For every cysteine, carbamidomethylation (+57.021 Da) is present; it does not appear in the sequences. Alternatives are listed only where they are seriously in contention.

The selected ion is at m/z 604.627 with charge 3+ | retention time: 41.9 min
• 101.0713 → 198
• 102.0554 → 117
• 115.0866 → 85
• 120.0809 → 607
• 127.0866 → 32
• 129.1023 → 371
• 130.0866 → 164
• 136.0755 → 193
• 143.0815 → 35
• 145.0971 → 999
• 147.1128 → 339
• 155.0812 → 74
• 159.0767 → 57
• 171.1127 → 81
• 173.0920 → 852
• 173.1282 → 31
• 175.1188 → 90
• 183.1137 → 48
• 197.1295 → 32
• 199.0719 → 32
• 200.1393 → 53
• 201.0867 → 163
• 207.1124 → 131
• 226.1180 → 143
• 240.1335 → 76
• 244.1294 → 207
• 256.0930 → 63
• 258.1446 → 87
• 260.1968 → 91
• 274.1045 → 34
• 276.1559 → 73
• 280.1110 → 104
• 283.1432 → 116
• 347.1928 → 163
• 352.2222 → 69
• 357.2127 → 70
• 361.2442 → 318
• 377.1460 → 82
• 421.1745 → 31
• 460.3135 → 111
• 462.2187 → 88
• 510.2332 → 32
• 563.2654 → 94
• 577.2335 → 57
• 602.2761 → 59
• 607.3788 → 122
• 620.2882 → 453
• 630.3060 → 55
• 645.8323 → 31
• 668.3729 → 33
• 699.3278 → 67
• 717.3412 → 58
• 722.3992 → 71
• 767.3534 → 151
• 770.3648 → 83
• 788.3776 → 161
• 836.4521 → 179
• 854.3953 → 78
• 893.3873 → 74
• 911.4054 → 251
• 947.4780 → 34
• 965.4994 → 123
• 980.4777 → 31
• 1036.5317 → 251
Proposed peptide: DKIGSESALGSFGTDAEK
ID confidence: 99%
Intensity explained: 44% | Source protein: Heat shock protein Hsp70 (HSP70F, B7GE61) | Residues: 636-653 | Neutral mass: 1810.859 Da | Order taken from the database: D1-K2, G4-E6
Explained peaks: 102.0554 imm. E, 120.0809 imm. F, 129.1023 y_1-H2O, 130.0866 y_1-NH3, 147.1128 y_1, 226.1180 b_2-H2O, 244.1294 b_2, 256.0930 int(GSE-H2O), 258.1446 y_2-H2O, 274.1045 int(GSE), 276.1559 y_2, 347.1928 y_3, 357.2127 b_3, 421.1745 int(FGTD), 462.2187 y_4, 563.2654 y_5, 602.2761 y_6-H2O, 620.2882 y_6, 630.3060 b_6, 699.3278 b_7-H2O, 717.3412 b_7, 767.3534 y_7, 770.3648 b_8-H2O, 788.3776 b_8, 854.3953 y_8, 911.4054 y_9
Probable second peptide in the scan: TAAENDFVTLK, 2+, precursor 604.81. Ions: 173.0920 b_2, 260.1968 y_2, 361.2442 y_3, 460.3135 y_4, 607.3788 y_5, 836.4521 y_7, 965.4994 y_8, 1036.5317 y_9

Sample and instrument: This one is from Phaeodactylum tricornutum. Sample details: strain: Pt1 CCMP2561; material: cells; time: 7 days. The digesting enzyme was trypsin. The mass spectrometer used was Q Exactive HF, with HCD as the fragmentation method.